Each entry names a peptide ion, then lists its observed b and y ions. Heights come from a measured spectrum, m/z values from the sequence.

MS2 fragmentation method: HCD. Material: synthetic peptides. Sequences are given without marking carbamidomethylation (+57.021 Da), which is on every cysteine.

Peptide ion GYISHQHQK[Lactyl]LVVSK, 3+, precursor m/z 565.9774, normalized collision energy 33
mz=147.113, y=77, label=y1
mz=221.092, y=28, label=b2
mz=234.145, y=67, label=y2
mz=333.213, y=58, label=y3
mz=545.366, y=31, label=y5
mz=576.283, y=60, label=b9^2
mz=632.825, y=40, label=b10^2
mz=681.878, y=100, label=y11^2
mz=738.420, y=42, label=y12^2
mz=1010.599, y=24, label=y8

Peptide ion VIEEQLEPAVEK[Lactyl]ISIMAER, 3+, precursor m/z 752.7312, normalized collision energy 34
mz=175.119, y=21, label=y1
mz=213.160, y=9, label=b2
mz=304.162, y=6, label=y2
mz=342.202, y=6, label=b3
mz=375.199, y=12, label=y3
mz=471.245, y=4, label=b4
mz=506.239, y=29, label=y4
mz=599.304, y=12, label=b5
mz=619.323, y=24, label=y5
mz=659.855, y=2, label=y11^2
mz=706.355, y=100, label=y6
mz=712.388, y=13, label=b6
mz=819.435, y=49, label=b14^2
mz=819.439, y=49, label=y7
mz=841.430, y=21, label=b7
mz=875.977, y=1, label=b15^2
mz=1009.520, y=7, label=b9
mz=1019.555, y=19, label=y8
mz=1108.589, y=6, label=b10
mz=1148.598, y=26, label=y9
mz=1237.631, y=5, label=b11
mz=1247.666, y=8, label=y10
mz=1318.703, y=3, label=y11
mz=1415.756, y=11, label=y12

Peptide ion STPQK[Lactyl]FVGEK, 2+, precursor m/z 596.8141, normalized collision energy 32
mz=147.113, y=19, label=y1
mz=189.087, y=19, label=b2
mz=286.140, y=2, label=b3
mz=333.177, y=11, label=y3
mz=432.245, y=4, label=y4
mz=454.248, y=2, label=y7^2
mz=502.774, y=100, label=y8^2
mz=553.298, y=4, label=y9^2
mz=579.314, y=14, label=y5
mz=614.314, y=1, label=b5
mz=779.430, y=19, label=y6
mz=860.451, y=1, label=b7
mz=907.488, y=9, label=y7
mz=917.473, y=1, label=b8
mz=1004.541, y=31, label=y8
mz=1105.589, y=1, label=y9

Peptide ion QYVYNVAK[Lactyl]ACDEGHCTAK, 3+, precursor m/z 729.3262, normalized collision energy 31
mz=147.113, y=100, label=y1
mz=218.150, y=12, label=y2
mz=292.129, y=70, label=b2
mz=319.198, y=47, label=y3
mz=337.158, y=6, label=y6^2
mz=391.198, y=48, label=b3
mz=479.228, y=20, label=y4
mz=554.261, y=11, label=b4
mz=673.309, y=41, label=y6
mz=692.814, y=1, label=b11^2
mz=759.837, y=7, label=y13^2
mz=816.859, y=40, label=y14^2
mz=984.914, y=7, label=b16^2
mz=1269.593, y=4, label=b10
mz=1419.599, y=2, label=y12

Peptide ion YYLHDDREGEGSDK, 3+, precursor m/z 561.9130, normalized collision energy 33
mz=147.113, y=17, label=y1
mz=262.140, y=10, label=y2
mz=327.134, y=34, label=b2
mz=349.172, y=4, label=y3
mz=406.193, y=10, label=y4
mz=439.204, y=7, label=y8^2
mz=440.218, y=2, label=b3
mz=496.718, y=28, label=y9^2
mz=535.236, y=2, label=y5
mz=554.231, y=26, label=y10^2
mz=575.252, y=1, label=b9^2
mz=577.277, y=2, label=b4
mz=592.257, y=5, label=y6
mz=622.761, y=100, label=y11^2
mz=639.773, y=2, label=b10^2
mz=668.284, y=2, label=b11^2
mz=679.303, y=91, label=y12^2
mz=692.304, y=4, label=b5
mz=711.800, y=1, label=b12^2
mz=721.300, y=3, label=y7
mz=760.834, y=30, label=y13^2
mz=769.313, y=6, label=b13^2
mz=807.331, y=1, label=b6
mz=877.401, y=5, label=y8
mz=992.428, y=12, label=y9
mz=1107.455, y=22, label=y10
mz=1244.514, y=4, label=y11

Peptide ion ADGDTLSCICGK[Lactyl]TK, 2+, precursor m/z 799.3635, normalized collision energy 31
mz=147.113, y=42, label=y1
mz=187.071, y=100, label=b2
mz=244.093, y=29, label=b3
mz=248.160, y=61, label=y2
mz=359.120, y=60, label=b4
mz=448.277, y=11, label=y3
mz=460.167, y=59, label=b5
mz=505.298, y=54, label=y4
mz=573.251, y=14, label=b6
mz=660.284, y=13, label=b7
mz=1354.634, y=36, label=y11

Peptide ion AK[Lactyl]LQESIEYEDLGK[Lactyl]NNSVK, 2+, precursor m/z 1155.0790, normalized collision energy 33
mz=147.113, y=23, label=y1
mz=246.181, y=20, label=y2
mz=272.160, y=100, label=b2
mz=385.245, y=33, label=b3
mz=561.299, y=35, label=y5
mz=761.415, y=29, label=y6
mz=818.437, y=45, label=y7
mz=931.521, y=34, label=y8
mz=1046.548, y=28, label=y9
mz=1338.654, y=32, label=y11
mz=1467.696, y=35, label=y12